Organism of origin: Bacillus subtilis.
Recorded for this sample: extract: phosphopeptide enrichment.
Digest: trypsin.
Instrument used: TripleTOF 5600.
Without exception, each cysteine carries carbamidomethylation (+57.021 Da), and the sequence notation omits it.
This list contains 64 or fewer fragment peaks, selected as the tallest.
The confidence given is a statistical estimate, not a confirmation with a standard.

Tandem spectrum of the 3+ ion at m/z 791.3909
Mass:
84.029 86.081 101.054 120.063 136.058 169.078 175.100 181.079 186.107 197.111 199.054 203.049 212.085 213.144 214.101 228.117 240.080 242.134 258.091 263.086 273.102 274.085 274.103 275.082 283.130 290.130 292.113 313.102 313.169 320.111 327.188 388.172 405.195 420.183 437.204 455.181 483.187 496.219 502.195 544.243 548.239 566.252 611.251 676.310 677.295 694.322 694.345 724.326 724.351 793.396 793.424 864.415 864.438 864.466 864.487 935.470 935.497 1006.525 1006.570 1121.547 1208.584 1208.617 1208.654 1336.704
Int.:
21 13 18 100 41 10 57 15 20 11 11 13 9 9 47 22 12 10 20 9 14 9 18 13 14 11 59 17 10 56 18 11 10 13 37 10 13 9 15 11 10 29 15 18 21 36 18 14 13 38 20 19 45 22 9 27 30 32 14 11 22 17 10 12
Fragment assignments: y4 at 566.252, y5 +Q at 694.322, y6 +V at 793.396, y7 +A at 864.415, y8 +A at 935.470, b4 at 483.187, b5 +Q at 611.251, b6 +I at 724.326, y3-NH3 at 420.183, y4-H2O at 548.239, y5-H2O at 676.310, y5-NH3 at 677.295
Putative peptide: DGFYQIVNVQSDAAAVQEFDR (prob. 90%)
Mods: none | Precursor mass error: +18.0 ppm | Share of listed intensity explained: 19% | Bond coverage: 8 of 20 | Source protein: Small ribosomal subunit protein bS6 (rpsF, P21468) | Neutral mass: 2371.151 Da | Residues the ladder does not order: D1-Y4, V7-A13, E18-R21